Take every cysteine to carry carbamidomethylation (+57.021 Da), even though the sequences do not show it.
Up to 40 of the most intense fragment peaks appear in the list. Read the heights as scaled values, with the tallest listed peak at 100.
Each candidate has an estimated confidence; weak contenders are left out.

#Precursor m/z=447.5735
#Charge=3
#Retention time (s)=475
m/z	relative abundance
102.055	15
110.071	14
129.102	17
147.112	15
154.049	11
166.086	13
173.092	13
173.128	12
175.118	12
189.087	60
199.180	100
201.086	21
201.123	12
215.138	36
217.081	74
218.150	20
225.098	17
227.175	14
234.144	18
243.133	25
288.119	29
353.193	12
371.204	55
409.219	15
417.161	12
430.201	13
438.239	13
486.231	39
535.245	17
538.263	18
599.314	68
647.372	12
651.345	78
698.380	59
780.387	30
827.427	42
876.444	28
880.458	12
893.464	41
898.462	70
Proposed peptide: LLSEAEVLDHSK [99%]
Modifications: none
Calculated mass: 1339.6983 Da
Share of listed intensity explained: 68%
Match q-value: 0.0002
Neutral mass: 1339.699 Da
Order not shown by the fragments: S3-E4
Labelled peaks: 102.055 = immonium E, 110.071 = immonium H, 129.102 = y1-H2O, 147.112 = y1, 173.092 = EA-CO internal, 173.128 = LS-CO internal, 189.087 = SE-CO internal, 199.180 = a2, 201.086 = EA internal, 201.123 = LS internal, 217.081 = SE internal, 225.098 = HS internal, 227.175 = b2, 234.144 = y2, 288.119 = SEA internal, 353.193 = y3-H2O, 371.204 = y3, 417.161 = SEAE internal, 486.231 = y4, 599.314 = y5, 698.380 = y6, 827.427 = y7, 880.458 = y8-H2O, 898.462 = y8

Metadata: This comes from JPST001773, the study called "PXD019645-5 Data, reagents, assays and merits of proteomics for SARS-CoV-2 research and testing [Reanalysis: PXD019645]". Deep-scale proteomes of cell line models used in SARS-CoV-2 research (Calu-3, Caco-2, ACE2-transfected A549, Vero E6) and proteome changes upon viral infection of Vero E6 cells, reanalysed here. The digest was prepared with trypsin. Recorded on Orbitrap Fusion Lumos.